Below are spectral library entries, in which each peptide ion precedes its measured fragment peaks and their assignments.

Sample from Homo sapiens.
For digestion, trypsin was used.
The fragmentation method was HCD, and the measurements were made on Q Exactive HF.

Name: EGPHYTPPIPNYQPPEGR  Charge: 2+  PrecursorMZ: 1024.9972
175.119; 30 y1+
205.463; 16
205.481; 11
207.124; 20 int PH-CO
232.142; 38 y2+
235.119; 25 int PH
266.114; 15 b3-H2O+
375.178; 79
393.188; 49 a4+
403.173; 98 b4-H2O+
421.182; 91 b4+
430.174; 14
455.210; 13
458.237; 23 y4+
495.260; 13
499.230; 11 int PHYT
522.235; 13
528.259; 10
533.285; 46
538.245; 88
555.289; 243 y5+
556.246; 125
566.237; 83 b5-H2O+
584.246; 195 b5+
613.276; 12
623.264; 38
635.227; 11
639.293; 31
640.283; 23
641.274; 37
649.276; 84
657.297; 83 a6+
667.283; 235 b6-H2O+
682.853; 59 y12++
683.352; 62 y6+
685.294; 288 b6+
685.421; 15
760.933; 50
764.344; 21 b7-H2O+
810.421; 30
846.407; 14 y7+
928.010; 14
931.971; 18 y16++
932.473; 23 y16++ isotope
960.473; 18 y17++
961.501; 19
964.476; 13
972.479; 12
974.472; 46 b9-H2O+
981.498; 10
986.500; 10
992.482; 50 b9+
993.978; 13
996.518; 11
1006.992; 45
1007.496; 64
1015.998; 175 prec-H2O++
1016.511; 315
1017.025; 188
1057.507; 230 y9+
1132.563; 15
1133.584; 19
1170.600; 12 y10+
1171.586; 10
1208.599; 12
1267.649; 89 y11+
1347.672; 51 y12-NH3+
1364.698; 999 y12+
1421.734; 39
1448.705; 17 y13-NH3+
1465.748; 280 y13+
1476.707; 23 b13-H2O+
1477.696; 33 b13-NH3+
1494.714; 51 b13+
1495.685; 43
1496.708; 19
1516.846; 29
1517.845; 31
1628.813; 122 y14+
1630.838; 34
1765.881; 21 y15+
1766.882; 25 y15+ isotope
2025.692; 10
Reliability: very high

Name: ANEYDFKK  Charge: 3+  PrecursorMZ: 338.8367
71.069; 23
72.081; 274
74.061; 66 y1++
84.045; 154 imm. E-H2O
84.081; 275 imm. K-NH3
86.097; 999
87.056; 26 imm. N
88.040; 45 imm. D
101.071; 38
102.055; 63 imm. E
104.053; 19
110.071; 117
112.087; 31
115.087; 29
119.049; 19
120.081; 338 imm. F
120.091; 19
129.102; 270 y1-H2O+
130.086; 75 y1-NH3+
136.076; 762 imm. Y
141.066; 33
143.118; 44
147.044; 43
147.113; 108 y1+
158.093; 46 a2+
167.081; 44
169.060; 25 b2-NH3+
173.128; 18
175.119; 310
183.113; 121
183.149; 252
186.088; 20 b2+
189.087; 35
195.076; 100
197.129; 120
199.071; 18
201.123; 20
206.092; 20
207.113; 38
211.145; 56
211.643; 53 y3++
212.103; 23
216.098; 24
217.014; 27
217.082; 27
219.150; 68
221.128; 36
222.132; 37
225.098; 20
225.124; 34
233.127; 49
233.630; 65
234.144; 23
236.962; 47
237.125; 30
244.165; 22
247.107; 34
249.124; 25
253.093; 24
257.161; 538
261.124; 18
274.188; 22
275.208; 41 y2+
276.169; 50
283.143; 24
286.151; 20
288.203; 22
292.140; 23
294.992; 22
303.178; 110
303.408; 24
321.157; 90
329.670; 39
335.653; 26
344.125; 29
347.229; 24
362.134; 20
384.179; 34
390.747; 39
393.697; 20
399.234; 25
402.703; 22
406.201; 40 y6-H2O++
414.270; 28
416.260; 258
417.254; 32
421.254; 25
422.275; 40 y3+
426.259; 32
427.267; 34
460.312; 29
463.717; 34 y7-NH3++
466.253; 259
505.295; 23
513.315; 418
537.300; 38 y4+
593.304; 64
634.339; 26
670.294; 33
700.362; 22 y5+
Reliability: very high

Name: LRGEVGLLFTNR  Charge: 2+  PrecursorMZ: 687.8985
101.071; 102
102.056; 118 imm. E
110.072; 390
112.087; 113 imm. R-NH3
116.056; 67
120.081; 552 imm. F
129.102; 448
129.112; 90 imm. R
130.065; 142
130.086; 150
136.076; 197
140.977; 63
141.102; 180
145.097; 84
147.112; 150
158.093; 111 y1-NH3+
159.092; 499
168.520; 69
171.148; 85
175.120; 747 y1+
181.098; 94
201.123; 126
216.097; 134 int TN
228.135; 103
230.115; 94
253.167; 608 b2-NH3+
270.192; 314 b2+
272.136; 203 y2-NH3+
298.060; 81
303.383; 146
303.423; 143
343.163; 187 int GEVG
373.187; 154 y3-NH3+
390.212; 99 y3+
411.224; 81
439.229; 203 b4-NH3+
456.256; 282 b4+
466.137; 77
475.269; 82
484.622; 85
492.770; 127
520.260; 89 y4-NH3+
537.278; 201 y4+
575.267; 88
612.342; 93 b6+
622.839; 135 y11-NH3++
631.356; 102 y11++
650.358; 265 y5+
659.380; 152
665.883; 450
670.383; 696
678.891; 388 prec-H2O++
679.387; 822 prec-NH3++
725.432; 237 b7+
732.342; 134
733.352; 263
770.449; 168
776.395; 97
788.428; 101
789.442; 152
810.524; 93 a8+
820.468; 481 y7+
838.520; 452 b8+
865.383; 125
889.454; 101
917.478; 223
919.532; 439 y8+
957.581; 94
985.584; 309 b9+
986.602; 132
1011.466; 172
1013.463; 134
1031.553; 115 y9-NH3+
1048.588; 106 y9+
1087.630; 140
1105.603; 999 y10+
1200.674; 307 b11+
1218.682; 120
Reliability: very high

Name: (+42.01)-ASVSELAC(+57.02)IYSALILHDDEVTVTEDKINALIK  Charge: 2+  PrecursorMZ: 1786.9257
282.145; 123 b3-H2O+
299.171; 92 int INA
300.156; 194 b3+
303.420; 68
369.176; 151 b4-H2O+
387.188; 79 b4+
444.319; 73 y4+
498.219; 583 b5-H2O+
516.230; 386 b5+
558.360; 305 y5+
587.303; 73
629.314; 880 b6+
653.436; 68
671.442; 152 y6+
700.351; 999 b7+
769.373; 380
799.539; 637 y7+
860.380; 352 b8+
882.454; 614
885.468; 179
914.567; 178 y8+
973.466; 432 b9+
998.551; 122
1043.602; 114 y9+
1136.527; 441 b10+
1140.120; 71 y20++
1144.658; 490 y10+
1243.716; 156 y11+
1276.599; 261 b12-H2O+
1300.681; 142 y23++
1301.204; 167
1344.772; 335 y12+
1357.738; 68
1407.686; 193 b13+
1437.248; 146 y25++
1443.838; 146 y13+
1472.772; 112 y26++
1499.241; 76 b27-H2O++
1508.256; 70 b27++
1520.773; 105 b14+
1529.319; 127 y27++
1565.266; 90 b28++
1572.889; 344 y14+
1600.785; 119 b29++
1601.729; 80
1637.357; 103 y29++
1643.833; 79
1657.837; 92
1680.826; 80
1687.420; 67
1687.910; 366 y15+
1705.369; 92 b31-NH3++
1713.883; 90 b31++
1722.883; 132
1730.396; 70 y31++
1742.925; 74 a16+
1764.892; 79
1765.418; 142
1769.404; 102
1770.887; 258 b16+
1771.914; 166
1777.907; 551 prec-H2O++
1793.867; 169
1802.940; 473 y16+
1803.912; 280
1885.938; 292 b17+
1906.977; 179
1907.956; 90
1923.001; 82 y17-NH3+
1940.010; 962 y17+
2000.952; 307 b18+
2020.060; 79
2036.066; 72 y18-NH3+
2053.092; 945 y18+
2130.020; 190 b19+
2166.178; 360 y19+
2229.081; 423 b20+
2230.052; 229
2279.302; 264
2280.266; 271
2281.135; 70
2312.126; 76 b21-H2O+
2330.134; 90 b21+
2341.240; 74
2350.287; 185 y21+
2351.251; 145
2411.199; 154 b22-H2O+
2412.169; 91
2429.201; 379 b22+
2437.323; 261 y22+
2454.292; 94
2531.247; 94
2568.320; 66
2600.395; 337 y23+
2659.289; 169 b24+
2713.476; 71 y24+
2774.321; 316 b25+
2903.386; 67
3015.451; 78 b27+
3016.510; 104
Reliability: very high